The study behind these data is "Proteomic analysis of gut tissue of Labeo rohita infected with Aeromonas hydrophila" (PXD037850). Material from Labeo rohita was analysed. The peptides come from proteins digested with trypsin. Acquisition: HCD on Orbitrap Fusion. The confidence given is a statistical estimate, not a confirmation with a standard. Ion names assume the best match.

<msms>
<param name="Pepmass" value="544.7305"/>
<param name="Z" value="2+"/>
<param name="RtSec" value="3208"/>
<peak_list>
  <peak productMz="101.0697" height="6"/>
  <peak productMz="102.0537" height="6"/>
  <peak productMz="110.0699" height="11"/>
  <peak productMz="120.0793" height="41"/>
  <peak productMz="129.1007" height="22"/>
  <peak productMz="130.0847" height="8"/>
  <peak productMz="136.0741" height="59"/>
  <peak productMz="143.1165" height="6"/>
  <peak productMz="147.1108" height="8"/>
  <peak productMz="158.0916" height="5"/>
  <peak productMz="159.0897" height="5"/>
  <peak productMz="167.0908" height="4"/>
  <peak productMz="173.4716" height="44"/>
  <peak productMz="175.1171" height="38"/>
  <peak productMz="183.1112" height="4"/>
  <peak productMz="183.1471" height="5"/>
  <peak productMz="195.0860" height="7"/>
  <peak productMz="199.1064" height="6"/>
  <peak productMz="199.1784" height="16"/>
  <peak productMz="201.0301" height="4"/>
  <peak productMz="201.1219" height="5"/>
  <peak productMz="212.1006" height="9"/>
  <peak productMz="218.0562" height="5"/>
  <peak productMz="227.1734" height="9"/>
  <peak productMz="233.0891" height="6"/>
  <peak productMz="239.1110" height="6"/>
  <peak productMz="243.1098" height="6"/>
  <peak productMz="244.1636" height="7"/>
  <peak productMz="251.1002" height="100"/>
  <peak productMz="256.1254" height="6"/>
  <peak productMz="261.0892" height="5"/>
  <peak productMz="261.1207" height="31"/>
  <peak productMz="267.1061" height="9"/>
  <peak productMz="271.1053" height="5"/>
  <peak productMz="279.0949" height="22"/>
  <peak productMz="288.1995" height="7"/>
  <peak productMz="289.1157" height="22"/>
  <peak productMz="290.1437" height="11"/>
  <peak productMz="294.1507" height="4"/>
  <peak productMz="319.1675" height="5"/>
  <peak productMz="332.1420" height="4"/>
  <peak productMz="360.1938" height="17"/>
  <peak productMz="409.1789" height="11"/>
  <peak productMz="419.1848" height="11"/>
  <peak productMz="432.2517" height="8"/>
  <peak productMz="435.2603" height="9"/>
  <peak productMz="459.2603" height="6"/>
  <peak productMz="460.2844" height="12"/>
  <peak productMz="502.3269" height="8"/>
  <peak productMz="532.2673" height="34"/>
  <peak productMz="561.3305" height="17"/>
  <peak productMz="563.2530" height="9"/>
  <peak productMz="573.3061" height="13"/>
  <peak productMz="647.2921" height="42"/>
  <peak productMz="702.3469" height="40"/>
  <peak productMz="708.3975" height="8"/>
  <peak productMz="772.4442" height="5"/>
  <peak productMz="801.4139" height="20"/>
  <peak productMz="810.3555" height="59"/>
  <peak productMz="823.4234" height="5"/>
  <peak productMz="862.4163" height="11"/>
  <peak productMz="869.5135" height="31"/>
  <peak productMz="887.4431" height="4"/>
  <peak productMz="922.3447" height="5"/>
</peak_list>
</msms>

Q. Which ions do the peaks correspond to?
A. 102.0537 = imm(E), 136.0741 = imm(Y), 158.0916 = y_1-NH3, 175.1171 = y_1, 251.1002 = a_2, 279.0949 = b_2, 290.1437 = y_2, 419.1848 = y_3, 532.2673 = y_4, 647.2921 = y_5, 810.3555 = y_6

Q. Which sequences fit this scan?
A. DYYDIEDR (very strong)

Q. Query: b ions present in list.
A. b2.

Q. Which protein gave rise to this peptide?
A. Myosin light chain kinase, smooth muscle (H4Q32_011874, A0ABQ8MKI5), residues 578 to 585; number of other genes with the same peptide: 1.

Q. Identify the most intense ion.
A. m/z 251.1002 is assigned as a_2, that is, the first 2 residues (DY), charge 1+, minus CO.

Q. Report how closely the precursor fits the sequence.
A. The m/z calculates to 544.7302, so the error is +0.6 ppm.